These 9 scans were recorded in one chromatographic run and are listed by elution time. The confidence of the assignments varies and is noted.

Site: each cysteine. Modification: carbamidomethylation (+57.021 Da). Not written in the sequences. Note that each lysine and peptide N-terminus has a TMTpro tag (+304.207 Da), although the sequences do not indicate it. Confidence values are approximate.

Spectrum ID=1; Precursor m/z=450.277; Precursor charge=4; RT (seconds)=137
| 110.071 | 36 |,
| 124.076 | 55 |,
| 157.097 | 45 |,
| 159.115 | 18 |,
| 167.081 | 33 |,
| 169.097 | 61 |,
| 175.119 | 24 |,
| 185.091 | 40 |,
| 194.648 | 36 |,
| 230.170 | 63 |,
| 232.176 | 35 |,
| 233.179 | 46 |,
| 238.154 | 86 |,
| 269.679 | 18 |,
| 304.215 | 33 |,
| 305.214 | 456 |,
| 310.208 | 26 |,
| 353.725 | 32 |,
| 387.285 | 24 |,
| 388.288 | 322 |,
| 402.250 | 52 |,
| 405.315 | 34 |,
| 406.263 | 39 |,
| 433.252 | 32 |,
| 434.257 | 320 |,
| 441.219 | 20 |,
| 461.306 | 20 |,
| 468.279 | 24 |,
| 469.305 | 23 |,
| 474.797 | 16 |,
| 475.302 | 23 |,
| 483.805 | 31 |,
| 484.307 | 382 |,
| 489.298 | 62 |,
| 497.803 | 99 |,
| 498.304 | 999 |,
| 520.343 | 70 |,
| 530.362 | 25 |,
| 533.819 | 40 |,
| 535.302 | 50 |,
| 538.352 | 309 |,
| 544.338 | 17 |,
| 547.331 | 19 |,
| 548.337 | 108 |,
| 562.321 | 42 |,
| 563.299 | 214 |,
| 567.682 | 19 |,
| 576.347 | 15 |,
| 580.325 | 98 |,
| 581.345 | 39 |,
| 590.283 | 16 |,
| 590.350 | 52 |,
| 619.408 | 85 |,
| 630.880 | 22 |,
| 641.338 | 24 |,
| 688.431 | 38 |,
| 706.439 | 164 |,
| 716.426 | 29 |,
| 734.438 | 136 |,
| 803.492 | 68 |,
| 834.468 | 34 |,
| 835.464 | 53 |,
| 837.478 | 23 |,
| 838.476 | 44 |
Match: none found

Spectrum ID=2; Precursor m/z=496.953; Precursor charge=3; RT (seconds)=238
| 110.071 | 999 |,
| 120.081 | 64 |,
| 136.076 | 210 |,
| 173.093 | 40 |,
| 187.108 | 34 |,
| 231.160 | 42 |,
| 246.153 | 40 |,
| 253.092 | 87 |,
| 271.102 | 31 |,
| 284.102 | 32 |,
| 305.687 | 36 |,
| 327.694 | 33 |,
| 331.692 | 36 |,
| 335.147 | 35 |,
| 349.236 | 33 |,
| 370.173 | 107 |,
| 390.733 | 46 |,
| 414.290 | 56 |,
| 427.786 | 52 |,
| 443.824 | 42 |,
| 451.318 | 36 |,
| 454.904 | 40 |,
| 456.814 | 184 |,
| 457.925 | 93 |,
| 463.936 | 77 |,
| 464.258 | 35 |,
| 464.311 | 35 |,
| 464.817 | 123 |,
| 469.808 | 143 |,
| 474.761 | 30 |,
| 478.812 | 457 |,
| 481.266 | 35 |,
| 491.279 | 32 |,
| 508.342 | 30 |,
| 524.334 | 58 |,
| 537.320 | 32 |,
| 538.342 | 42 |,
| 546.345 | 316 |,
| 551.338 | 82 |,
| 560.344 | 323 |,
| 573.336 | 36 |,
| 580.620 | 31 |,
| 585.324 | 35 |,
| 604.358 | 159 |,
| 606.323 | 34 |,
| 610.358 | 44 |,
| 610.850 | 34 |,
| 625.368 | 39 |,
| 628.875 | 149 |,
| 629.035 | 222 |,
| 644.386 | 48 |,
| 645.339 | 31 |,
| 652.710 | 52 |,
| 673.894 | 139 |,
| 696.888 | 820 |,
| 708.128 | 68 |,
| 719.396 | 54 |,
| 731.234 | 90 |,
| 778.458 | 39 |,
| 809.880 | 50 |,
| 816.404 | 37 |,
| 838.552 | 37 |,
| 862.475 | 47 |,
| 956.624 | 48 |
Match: unidentified

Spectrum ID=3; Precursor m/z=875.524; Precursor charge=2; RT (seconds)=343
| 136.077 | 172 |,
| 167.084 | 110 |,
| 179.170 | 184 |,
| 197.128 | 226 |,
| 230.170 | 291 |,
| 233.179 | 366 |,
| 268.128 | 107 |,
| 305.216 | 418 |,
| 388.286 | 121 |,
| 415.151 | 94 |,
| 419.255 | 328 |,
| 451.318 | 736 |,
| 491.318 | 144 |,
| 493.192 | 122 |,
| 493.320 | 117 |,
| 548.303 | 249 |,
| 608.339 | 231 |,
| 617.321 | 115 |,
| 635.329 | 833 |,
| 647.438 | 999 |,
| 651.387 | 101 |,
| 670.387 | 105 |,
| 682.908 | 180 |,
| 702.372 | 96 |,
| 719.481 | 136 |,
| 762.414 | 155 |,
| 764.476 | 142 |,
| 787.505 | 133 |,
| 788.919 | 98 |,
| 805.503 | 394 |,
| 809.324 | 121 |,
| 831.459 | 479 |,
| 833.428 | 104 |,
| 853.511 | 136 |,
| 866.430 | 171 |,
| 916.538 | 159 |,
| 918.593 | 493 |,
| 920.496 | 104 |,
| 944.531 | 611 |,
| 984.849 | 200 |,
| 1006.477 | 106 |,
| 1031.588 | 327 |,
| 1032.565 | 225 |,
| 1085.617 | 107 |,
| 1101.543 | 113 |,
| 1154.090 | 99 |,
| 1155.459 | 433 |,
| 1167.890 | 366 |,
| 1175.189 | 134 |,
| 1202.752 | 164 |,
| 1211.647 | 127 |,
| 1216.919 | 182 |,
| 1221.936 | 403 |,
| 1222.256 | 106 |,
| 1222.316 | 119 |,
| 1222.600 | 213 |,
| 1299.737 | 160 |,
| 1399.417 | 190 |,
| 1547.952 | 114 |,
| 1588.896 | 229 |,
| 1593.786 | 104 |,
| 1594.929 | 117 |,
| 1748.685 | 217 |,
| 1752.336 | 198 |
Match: NESPVISAPVK selected as M+1 (firm, 99%)
Calculated monoisotopic mass: 1748.0329 Da; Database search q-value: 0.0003; From protein: Microtubule-associated protein 6 (MAP6, Q96JE9); Location: 517-527
Interpreted peaks: 305.216: intact tag | 419.255: b1 | 451.318: y1 | 548.303: b2 | 617.321: b3-H2O | 635.329: b3 | 647.438: y3 | 787.505: y5-H2O | 805.503: y5 | 831.459: b5 | 916.538: a6 | 918.593: y6 | 944.531: b6

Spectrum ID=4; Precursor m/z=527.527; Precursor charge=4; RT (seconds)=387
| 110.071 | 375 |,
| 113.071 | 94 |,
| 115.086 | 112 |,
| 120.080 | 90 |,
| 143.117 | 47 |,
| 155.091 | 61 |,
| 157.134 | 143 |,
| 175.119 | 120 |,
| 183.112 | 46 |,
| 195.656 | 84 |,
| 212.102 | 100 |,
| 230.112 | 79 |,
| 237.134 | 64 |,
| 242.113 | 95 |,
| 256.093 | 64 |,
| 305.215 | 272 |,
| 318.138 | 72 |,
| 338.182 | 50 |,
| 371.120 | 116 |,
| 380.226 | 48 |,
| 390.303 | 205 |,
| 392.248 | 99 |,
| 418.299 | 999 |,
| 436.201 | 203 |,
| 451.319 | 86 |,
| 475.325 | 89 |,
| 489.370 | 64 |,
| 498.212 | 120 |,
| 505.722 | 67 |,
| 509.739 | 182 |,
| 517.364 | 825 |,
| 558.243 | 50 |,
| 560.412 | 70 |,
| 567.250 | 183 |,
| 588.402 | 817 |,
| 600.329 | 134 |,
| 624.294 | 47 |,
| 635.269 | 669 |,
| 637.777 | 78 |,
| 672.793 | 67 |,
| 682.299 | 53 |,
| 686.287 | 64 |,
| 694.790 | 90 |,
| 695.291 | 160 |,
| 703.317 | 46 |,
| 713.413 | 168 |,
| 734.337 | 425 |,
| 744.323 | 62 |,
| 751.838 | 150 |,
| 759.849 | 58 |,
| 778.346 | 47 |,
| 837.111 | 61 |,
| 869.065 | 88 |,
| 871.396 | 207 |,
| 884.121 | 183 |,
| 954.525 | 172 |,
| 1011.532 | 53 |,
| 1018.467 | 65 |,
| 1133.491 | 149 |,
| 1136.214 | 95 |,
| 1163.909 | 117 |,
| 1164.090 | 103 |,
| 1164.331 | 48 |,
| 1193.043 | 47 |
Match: IVALDRDFHVHCYR selected as M+2 (good, 90%)
Calculated monoisotopic mass: 2104.0961 Da; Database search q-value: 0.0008; From protein: Lipoma-preferred partner (LPP, Q93052); Location: 555-568
Interpreted peaks: 110.071: immonium H | 120.080: immonium F | 175.119: y1 | 237.134: int. HV | 305.215: intact tag | 318.138: y4 2+ | 338.182: y2 | 390.303: a1 | 418.299: b1 | 436.201: y6 2+ | 489.370: a2 | 498.212: y3 | 509.739: y7 2+ | 517.364: b2 | 558.243: y8-H2O 2+ | 560.412: a3 | 567.250: y8 2+ | 588.402: b3 | 635.269: y4 | 734.337: y5 | 871.396: y6 | 1018.467: y7 | 1133.491: y8

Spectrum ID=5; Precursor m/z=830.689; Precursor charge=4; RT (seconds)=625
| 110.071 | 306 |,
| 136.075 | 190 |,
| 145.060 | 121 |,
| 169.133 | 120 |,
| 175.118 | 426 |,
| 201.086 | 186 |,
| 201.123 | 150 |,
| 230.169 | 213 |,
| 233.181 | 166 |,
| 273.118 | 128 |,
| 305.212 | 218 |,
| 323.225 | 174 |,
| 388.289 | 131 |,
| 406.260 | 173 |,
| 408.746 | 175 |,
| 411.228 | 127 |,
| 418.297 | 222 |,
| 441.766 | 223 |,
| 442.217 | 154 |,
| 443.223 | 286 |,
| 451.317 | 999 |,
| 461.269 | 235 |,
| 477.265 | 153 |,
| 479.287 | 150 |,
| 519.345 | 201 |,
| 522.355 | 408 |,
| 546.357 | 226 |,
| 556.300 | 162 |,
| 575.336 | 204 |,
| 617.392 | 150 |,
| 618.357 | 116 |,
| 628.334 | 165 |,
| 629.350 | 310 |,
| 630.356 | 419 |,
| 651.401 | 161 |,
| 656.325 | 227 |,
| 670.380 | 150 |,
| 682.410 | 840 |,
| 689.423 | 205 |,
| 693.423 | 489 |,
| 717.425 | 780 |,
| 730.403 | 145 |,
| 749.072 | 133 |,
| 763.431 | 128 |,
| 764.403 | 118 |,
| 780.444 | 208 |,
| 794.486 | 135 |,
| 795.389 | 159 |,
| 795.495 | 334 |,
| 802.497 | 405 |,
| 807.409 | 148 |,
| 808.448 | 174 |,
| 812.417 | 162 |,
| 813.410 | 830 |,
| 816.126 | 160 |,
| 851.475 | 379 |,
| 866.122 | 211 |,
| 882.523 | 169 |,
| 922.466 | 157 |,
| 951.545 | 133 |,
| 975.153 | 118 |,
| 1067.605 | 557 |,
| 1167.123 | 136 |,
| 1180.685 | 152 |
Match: TIYISGQIGM[+15.9949]DPSSGQLVSGGVAEEAK selected as M+1 (fair, 70%); or TIYISGQIGMDP[+15.9949]SSGQLVSGGVAEEAK selected as M+1 (speculative, 20%)
From protein: 2-iminobutanoate/2-iminopropanoate deaminase (RIDA, P52758); Location: 30-56
Interpreted peaks under the best match: 136.075: immonium Y | 273.118: int. SGQ | 305.212: intact tag | 406.260: b1 | 451.317: y1 | 519.345: b2 | 522.355: y2 | 651.401: y3 | 682.410: b3 | 780.444: y4 | 795.495: b4 | 851.475: y5 | 882.523: b5 | 1067.605: b7 | 1180.685: b8

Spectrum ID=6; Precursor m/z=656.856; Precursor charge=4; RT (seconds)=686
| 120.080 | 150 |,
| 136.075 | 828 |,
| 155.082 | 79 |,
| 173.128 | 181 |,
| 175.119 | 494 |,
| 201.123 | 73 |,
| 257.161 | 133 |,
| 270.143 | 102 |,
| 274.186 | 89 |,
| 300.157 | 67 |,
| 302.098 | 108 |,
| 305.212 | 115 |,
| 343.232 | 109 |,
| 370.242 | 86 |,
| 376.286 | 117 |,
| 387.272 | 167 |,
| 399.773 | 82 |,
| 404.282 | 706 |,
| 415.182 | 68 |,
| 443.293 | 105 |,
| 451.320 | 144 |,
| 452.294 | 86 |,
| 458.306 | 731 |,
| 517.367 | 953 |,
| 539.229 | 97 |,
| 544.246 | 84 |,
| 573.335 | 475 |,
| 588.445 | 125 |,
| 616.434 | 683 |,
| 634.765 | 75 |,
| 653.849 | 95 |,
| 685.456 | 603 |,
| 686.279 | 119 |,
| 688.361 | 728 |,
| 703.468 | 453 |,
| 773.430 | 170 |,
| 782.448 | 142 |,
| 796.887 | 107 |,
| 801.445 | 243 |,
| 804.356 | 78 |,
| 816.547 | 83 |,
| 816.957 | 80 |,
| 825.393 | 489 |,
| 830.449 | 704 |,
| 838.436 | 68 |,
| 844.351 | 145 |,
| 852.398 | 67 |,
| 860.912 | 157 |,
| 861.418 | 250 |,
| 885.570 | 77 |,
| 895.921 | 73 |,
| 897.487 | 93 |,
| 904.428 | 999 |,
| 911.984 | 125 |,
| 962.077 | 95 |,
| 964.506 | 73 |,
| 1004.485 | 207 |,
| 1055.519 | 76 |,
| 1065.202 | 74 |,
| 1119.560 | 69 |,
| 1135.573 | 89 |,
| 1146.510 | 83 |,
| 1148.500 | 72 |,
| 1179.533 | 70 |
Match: VLVSLSAGGRDEGNYLDDALVR selected as M+1 (firm, 99%)
Calculated monoisotopic mass: 2622.3938 Da; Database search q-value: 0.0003; From protein: Annexin A4 (ANXA4, P09525); Location: 151-172
Interpreted peaks: 136.075: immonium Y | 173.128: int. SL-CO | 175.119: y1 | 201.123: int. SL | 257.161: y2-NH3 | 274.186: y2 | 300.157: int. DAL | 302.098: int. DEG | 305.212: intact tag | 370.242: y3-NH3 | 376.286: a1 | 387.272: y3 | 404.282: b1 | 415.182: int. LDDA | 458.306: y4 | 517.367: b2 | 573.335: y5 | 588.445: a3 | 616.434: b3 | 685.456: b4-H2O | 688.361: y6 | 703.468: b4 | 773.430: b13 2+ | 796.887: y14 2+ | 801.445: y7 | 816.547: b5 | 825.393: y15 2+ | 830.449: b14 2+ | 852.398: y16-NH3 2+ | 860.912: y16 2+ | 861.418: y16 2+ iso1 | 885.570: b6-H2O | 895.921: y17-NH3 2+ | 904.428: y17 2+ | 911.984: b15 2+ | 964.506: y8 | 1004.485: y19 2+ | 1135.573: y10

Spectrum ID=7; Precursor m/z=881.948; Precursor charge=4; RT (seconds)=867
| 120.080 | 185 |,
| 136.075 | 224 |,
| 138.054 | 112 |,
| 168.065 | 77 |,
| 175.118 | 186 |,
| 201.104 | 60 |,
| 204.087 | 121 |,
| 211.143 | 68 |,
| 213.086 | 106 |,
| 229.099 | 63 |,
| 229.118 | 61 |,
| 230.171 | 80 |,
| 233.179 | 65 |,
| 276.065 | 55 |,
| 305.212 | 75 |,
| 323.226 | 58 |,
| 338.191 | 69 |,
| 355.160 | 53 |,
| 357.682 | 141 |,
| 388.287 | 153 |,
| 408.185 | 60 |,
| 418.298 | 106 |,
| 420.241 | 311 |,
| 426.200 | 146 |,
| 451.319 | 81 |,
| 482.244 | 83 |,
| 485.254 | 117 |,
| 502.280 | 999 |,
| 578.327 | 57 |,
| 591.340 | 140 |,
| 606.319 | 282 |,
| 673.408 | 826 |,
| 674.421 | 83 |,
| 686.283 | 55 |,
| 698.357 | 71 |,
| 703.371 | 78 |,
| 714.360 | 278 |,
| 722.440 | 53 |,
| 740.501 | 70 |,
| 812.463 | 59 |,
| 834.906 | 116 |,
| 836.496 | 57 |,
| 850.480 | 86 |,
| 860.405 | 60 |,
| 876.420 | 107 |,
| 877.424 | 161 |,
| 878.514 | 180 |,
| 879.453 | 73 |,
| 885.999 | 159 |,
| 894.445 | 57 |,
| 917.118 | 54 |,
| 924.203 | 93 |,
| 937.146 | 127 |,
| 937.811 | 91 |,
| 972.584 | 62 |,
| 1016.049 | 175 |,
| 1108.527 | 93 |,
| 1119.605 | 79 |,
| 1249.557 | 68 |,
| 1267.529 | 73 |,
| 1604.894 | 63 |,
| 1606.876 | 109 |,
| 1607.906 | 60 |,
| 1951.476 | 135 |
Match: DWPPIKPEQAMELLDCNYPDPMVR selected as M+2 (good, 85%); or something else (speculative, 15%)
Calculated monoisotopic mass: 3521.7642 Da; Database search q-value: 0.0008; From protein: Phosphatidylinositol 4,5-bisphosphate 3-kinase catalytic subunit alpha isoform (PIK3CA, P42336); Location: 589-612
Interpreted peaks: 136.075: immonium Y | 175.118: y1 | 201.104: int. PM-CO | 211.143: int. PI | 213.086: int. PD | 229.099: int. PM | 229.118: int. LD | 276.065: int. DC | 305.212: intact tag | 355.160: int. PEQ | 357.682: y6 2+ | 420.241: b1 | 426.200: int. PEQA | 485.254: y4-NH3 | 502.280: y4 | 578.327: a2 | 606.319: b2 | 673.408: b6 2+ | 686.283: int. PEQAME | 703.371: b3 | 714.360: y6 | 740.501: int. PPIK | 850.480: b9 2+ | 860.405: y7-NH3 | 877.424: y7 | 885.999: b10 2+ | 1016.049: b12 2+

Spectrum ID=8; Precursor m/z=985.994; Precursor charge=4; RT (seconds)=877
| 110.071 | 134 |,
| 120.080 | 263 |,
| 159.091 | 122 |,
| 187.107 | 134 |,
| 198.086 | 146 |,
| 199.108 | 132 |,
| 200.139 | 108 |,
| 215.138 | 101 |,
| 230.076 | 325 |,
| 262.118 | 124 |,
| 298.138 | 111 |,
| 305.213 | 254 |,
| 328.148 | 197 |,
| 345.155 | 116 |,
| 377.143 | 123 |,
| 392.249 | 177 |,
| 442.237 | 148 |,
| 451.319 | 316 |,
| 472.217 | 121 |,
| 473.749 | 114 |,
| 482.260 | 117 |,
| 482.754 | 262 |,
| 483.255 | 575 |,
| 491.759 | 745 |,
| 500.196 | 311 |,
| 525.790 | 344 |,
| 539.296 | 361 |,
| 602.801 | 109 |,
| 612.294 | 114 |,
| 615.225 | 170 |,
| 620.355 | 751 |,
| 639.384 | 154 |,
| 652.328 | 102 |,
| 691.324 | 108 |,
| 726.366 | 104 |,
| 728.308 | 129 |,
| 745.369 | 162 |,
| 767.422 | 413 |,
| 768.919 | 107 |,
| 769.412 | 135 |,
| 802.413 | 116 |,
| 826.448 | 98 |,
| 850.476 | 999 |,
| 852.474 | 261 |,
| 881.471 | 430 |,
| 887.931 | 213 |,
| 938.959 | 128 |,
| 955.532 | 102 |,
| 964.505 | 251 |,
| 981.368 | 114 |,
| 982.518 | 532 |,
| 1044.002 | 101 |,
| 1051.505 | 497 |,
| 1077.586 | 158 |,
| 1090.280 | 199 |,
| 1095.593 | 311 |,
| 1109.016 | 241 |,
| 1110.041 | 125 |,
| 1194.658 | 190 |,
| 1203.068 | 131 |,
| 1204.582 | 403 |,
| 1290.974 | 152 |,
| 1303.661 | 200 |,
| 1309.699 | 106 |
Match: SLDFNTLVDNISVDPETGDLWVGCHPNGMK selected as M+2 (firm, 99%)
Calculated monoisotopic mass: 3937.9476 Da; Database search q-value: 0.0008; From protein: Serum paraoxonase/arylesterase 1 (PON1, P27169); Location: 261-290
Interpreted peaks: 110.071: immonium H | 120.080: immonium F | 159.091: immonium W | 187.107: int. SV | 215.138: int. TL | 230.076: int. DN | 262.118: int. FN | 305.213: intact tag | 328.148: int. PET | 377.143: int. DFN | 392.249: b1 | 451.319: y1 | 472.217: int. GDLW | 500.196: int. PETGD | 602.801: y8 2+ | 620.355: b3 | 639.384: y3 | 652.328: y9 2+ | 745.369: y10 2+ | 767.422: b4 | 850.476: y5 | 881.471: b5 | 887.931: y13 2+ | 964.505: b6-H2O | 982.518: b6 | 1051.505: y16 2+ | 1077.586: b7-H2O | 1095.593: b7 | 1109.016: y17 2+ | 1194.658: b8 | 1204.582: y8 | 1303.661: y9 | 1309.699: b9

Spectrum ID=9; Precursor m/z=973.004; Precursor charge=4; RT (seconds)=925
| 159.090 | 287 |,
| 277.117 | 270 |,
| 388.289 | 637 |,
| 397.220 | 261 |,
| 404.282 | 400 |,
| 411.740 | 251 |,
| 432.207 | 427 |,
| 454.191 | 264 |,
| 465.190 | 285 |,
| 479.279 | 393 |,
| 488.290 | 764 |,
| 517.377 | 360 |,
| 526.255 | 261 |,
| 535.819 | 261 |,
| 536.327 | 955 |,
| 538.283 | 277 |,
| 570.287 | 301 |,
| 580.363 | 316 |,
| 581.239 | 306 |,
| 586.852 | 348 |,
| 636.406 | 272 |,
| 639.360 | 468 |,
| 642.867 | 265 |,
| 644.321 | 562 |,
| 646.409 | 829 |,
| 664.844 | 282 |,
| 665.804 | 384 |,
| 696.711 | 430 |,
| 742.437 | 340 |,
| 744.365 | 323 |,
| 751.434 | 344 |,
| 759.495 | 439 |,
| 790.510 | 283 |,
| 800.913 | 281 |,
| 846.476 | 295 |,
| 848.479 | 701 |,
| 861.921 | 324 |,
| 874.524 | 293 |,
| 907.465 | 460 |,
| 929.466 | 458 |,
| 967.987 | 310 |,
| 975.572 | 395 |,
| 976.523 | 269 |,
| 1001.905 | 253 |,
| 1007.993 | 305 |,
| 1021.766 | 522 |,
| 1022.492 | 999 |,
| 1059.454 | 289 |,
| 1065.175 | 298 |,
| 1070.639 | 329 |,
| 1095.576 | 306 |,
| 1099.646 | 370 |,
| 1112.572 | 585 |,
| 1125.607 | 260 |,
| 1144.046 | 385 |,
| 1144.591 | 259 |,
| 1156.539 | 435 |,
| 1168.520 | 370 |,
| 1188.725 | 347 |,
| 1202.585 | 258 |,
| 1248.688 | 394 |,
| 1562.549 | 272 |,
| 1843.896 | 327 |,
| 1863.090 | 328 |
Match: VLELDTLVDNLSIDPSSGDIWVGCHPN[+0.9840]GQK selected as M+1 (good, 85%); or something else (speculative, 15%)
Calculated monoisotopic mass: 3886.9908 Da; From protein: Serum paraoxonase/arylesterase 2 (PON2, Q15165); Location: 260-289
Interpreted peaks: 159.090: immonium W | 404.282: b1 | 517.377: b2 | 636.406: y3 | 646.409: b3 | 744.365: y10 2+ | 751.434: y4 | 759.495: b4 | 800.913: y11 2+ | 848.479: y5 | 874.524: b5 | 975.572: b6 | 1022.492: y16 2+ | 1070.639: b7-H2O | 1202.585: y8

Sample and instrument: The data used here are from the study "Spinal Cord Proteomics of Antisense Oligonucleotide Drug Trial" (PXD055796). Sample source (organism): Homo sapiens. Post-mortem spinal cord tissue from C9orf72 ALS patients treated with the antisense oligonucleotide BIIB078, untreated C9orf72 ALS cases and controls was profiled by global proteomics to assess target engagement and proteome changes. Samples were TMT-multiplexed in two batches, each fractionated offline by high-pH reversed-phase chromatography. The sample: run type: fraction series; material: spinal cord tissue; extract: high-pH reversed-phase peptide fraction; fraction: 87. The digesting enzyme was trypsin. The instrument was Orbitrap Astral, and the fragmentation method was HCD.